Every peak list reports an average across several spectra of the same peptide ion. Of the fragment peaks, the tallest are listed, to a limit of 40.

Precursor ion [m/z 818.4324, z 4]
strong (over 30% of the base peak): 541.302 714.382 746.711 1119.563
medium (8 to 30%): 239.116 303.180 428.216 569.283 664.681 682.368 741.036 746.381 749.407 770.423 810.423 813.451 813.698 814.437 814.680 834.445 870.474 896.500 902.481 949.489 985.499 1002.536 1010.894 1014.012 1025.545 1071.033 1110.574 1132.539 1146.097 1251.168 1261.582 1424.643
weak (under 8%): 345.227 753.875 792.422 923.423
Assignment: RADEGKLPLALDSRPPSEALEETLLHEQR
Certainty: 90%
Mods: none; Formula: C140H232N42O48; Matched intensity: 21%
Fragment matches: [(303.18, "y2 +QR"), (569.28, "y4 +HE"), (682.37, "y5 +L"), (896.50, "y7 +TL"), (1025.55, "y8 +E"), (664.68, "y17^3+"), (1110.57, "y19^2+ +LD"), (1146.10, "y20^2+ +A"), (1251.17, "y22^2+ +PL"), (834.45, "y22^3+"), (770.42, "b7"), (1002.54, "b19^2+"), (749.41, "b21^3+ +LE"), (792.42, "b22^3+ +E")]

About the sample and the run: The specimen is from Escherichia coli. MS2 fragmentation method: HCD.